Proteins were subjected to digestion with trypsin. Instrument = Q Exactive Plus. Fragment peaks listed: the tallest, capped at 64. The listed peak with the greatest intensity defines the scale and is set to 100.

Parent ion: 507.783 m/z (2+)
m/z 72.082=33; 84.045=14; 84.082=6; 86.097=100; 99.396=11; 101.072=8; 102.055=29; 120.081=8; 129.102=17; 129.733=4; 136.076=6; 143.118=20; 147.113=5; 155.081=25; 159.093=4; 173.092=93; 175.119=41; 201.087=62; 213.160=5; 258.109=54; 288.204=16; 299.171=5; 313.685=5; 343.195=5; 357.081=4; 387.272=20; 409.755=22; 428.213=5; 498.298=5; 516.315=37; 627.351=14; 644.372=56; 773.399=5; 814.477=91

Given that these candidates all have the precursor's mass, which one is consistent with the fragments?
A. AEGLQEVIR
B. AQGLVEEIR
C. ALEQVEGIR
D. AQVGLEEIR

Option A: AEGLQEVIR. Looking at matched b and y ions, we get 8 for A, 2 for B, 2 for C and 3 for D.

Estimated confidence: 0.99
Ions assigned: y1 +R at 175.119, y2 +I at 288.204, y3 +V at 387.272, y4 +E at 516.315, y5 +Q at 644.372, y7 +GL at 814.477, b2 +AE at 201.087, b3 +G at 258.109, y5-NH3 at 627.351, y5-H2O++ at 313.685, a2 at 173.092, internal-VI at 213.160, internal-GLQ at 299.171, internal-EGLQ at 428.213, immonium V at 72.082, immonium E-H2O at 84.045, immonium L/I at 86.097, immonium Q at 101.072, immonium E at 102.055